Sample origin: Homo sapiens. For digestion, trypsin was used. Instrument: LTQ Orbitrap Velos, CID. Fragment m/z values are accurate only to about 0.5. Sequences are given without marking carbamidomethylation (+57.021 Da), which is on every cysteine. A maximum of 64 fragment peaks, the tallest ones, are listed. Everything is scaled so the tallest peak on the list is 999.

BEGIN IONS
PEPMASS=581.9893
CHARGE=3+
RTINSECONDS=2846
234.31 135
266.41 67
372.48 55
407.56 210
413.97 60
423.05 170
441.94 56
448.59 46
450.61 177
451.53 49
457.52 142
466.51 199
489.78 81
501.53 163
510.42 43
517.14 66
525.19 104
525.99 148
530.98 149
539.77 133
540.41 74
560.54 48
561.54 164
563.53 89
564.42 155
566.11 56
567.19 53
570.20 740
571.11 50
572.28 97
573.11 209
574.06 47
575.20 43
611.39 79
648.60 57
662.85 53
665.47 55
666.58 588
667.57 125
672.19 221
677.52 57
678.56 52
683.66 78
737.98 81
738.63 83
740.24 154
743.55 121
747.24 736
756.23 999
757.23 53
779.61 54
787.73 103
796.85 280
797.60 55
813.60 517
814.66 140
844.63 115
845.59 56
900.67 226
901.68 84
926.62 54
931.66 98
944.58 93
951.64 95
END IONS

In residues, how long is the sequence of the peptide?
Length: 16 residues.

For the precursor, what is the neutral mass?
1742.946 Da, from (m/z − 1.00728) × 3.

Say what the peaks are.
[(266.41, "y2"), (666.58, "y6"), (813.60, "y7"), (407.56, "y7 2+"), (900.67, "y8"), (501.53, "y9 2+"), (566.11, "y10 2+"), (672.19, "y12 2+"), (756.23, "y14 2+"), (234.31, "b2"), (743.55, "b7"), (372.48, "b7 2+"), (844.63, "b8"), (423.05, "b8 2+"), (931.66, "b9"), (466.51, "b9 2+"), (539.77, "b10 2+"), (683.66, "b13 2+"), (740.24, "b14 2+"), (796.85, "b15 2+"), (561.54, "y5-H2O"), (747.24, "y14-H2O 2+"), (457.52, "b9-H2O 2+"), (530.98, "b10-H2O 2+"), (787.73, "b15-H2O 2+"), (667.57, "y6 iso1"), (814.66, "y7 iso1"), (845.59, "b8 iso1"), (901.68, "y8 iso1")]

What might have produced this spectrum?
VK(+6)PAPDETSFSEALLK(+6)
Confidence in the match: high, 99%
Runners-up: n/a

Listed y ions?
y2, y6, y7, y8, y9, y10, y12 and y14.

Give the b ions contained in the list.
b2, b7, b8, b9, b10, b13, b14 and b15.